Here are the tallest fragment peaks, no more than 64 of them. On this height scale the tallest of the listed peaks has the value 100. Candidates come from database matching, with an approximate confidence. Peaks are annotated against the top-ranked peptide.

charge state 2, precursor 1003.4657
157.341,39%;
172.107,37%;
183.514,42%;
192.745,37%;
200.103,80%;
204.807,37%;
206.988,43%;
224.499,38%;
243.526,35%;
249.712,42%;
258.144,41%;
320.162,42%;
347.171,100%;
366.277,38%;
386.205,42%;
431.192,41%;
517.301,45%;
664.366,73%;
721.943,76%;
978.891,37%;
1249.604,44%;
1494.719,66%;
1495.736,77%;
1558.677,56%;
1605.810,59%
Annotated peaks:
  517.301 y4
  664.366 y5 +F
  200.103 b2 +QA
  347.171 b3 +F
  258.144 y2-18
  386.205 y3-18
  1494.719 y13-64
  431.192 b4-17
  172.107 a2
  320.162 internal AFT
First choice: QAFTPSSTM(+15.99)M(+15.99)EVFLQEK [90%]
Modifications: oxidation on M9 and oxidation on M10 | Formula: C87H136N20O30S2 | Precursor error: -0.2 ppm | Intensity explained: 45% | Cleavages seen: 4 of 16 | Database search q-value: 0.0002 | From protein: Ubiquitin-associated protein 2-like (UBAP2L, Q14157) | Protein positions: 422-438 | Observed mass: 2004.917 Da

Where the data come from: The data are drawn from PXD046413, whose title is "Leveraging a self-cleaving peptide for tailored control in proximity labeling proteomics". Sample: Homo sapiens. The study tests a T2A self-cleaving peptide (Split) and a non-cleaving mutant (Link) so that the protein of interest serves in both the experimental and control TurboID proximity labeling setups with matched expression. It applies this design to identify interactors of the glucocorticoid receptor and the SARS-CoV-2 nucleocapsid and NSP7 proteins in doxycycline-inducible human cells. The sample: material: cells; extract: streptavidin pull-down of biotinylated proteins. The digest was prepared with trypsin. The mass spectrometer was Q Exactive HF. Fragment peaks have been charge-reduced to 1+ wherever their charge could be determined.